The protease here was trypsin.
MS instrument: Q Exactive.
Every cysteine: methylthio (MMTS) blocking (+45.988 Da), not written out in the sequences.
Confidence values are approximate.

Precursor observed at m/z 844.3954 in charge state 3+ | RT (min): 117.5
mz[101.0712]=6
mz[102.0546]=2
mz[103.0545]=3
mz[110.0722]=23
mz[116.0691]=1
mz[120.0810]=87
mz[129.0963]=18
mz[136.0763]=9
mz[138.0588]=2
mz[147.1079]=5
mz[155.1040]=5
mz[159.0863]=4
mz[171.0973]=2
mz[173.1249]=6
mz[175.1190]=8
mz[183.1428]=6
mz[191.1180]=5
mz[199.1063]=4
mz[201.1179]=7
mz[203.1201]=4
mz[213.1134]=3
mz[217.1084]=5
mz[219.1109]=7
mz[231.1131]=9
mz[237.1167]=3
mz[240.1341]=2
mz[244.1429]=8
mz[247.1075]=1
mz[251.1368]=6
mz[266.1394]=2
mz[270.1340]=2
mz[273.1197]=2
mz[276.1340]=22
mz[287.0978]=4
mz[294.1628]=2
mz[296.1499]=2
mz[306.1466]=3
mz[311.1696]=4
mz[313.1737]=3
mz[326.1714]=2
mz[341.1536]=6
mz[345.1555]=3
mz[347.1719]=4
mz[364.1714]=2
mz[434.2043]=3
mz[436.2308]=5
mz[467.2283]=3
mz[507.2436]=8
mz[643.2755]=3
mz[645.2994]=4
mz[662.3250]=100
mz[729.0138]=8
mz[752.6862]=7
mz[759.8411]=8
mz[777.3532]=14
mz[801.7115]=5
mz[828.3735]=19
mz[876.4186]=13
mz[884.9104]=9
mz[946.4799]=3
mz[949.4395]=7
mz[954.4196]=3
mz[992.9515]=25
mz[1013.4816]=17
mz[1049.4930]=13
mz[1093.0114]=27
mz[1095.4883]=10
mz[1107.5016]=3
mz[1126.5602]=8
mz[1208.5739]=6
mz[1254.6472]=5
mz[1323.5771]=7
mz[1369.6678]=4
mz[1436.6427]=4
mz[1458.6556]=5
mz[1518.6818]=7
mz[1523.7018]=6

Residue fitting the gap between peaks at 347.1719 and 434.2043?
Gap: 87.0324 | Match: serine (S) | Residue mass: 87.0320

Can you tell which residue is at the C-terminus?
The residue is arginine (R).

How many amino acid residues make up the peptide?
22 amino acid residues.

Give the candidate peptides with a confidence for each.
GAFASLSELHCDKLHVDPENFR
P(correct): 99%

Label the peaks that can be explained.
  101.0712 a(2)
  102.0546 imm E
  110.0722 imm H
  120.0810 imm F
  175.1190 y(1)
  191.1180 AF-28 internal
  219.1109 AF internal
  276.1340 b(3)
  306.1466 FAS internal
  347.1719 b(4)
  434.2043 b(5)
  436.2308 y(3)
  507.2436 y(8)^2+
  645.2994 y(5)-17
  662.3250 y(5)
  752.6862 y(19)^3+
  759.8411 y(12)^2+
  777.3532 y(6)
  801.7115 y(20)^3+
  828.3735 b(15)^2+
  876.4186 y(7)
  884.9104 y(14)^2+
  949.4395 y(15)^2+
  992.9515 y(16)^2+
  1013.4816 y(8)
  1049.4930 y(17)^2+
  1093.0114 y(18)^2+
  1126.5602 y(9)
  1254.6472 y(10)
  1369.6678 y(11)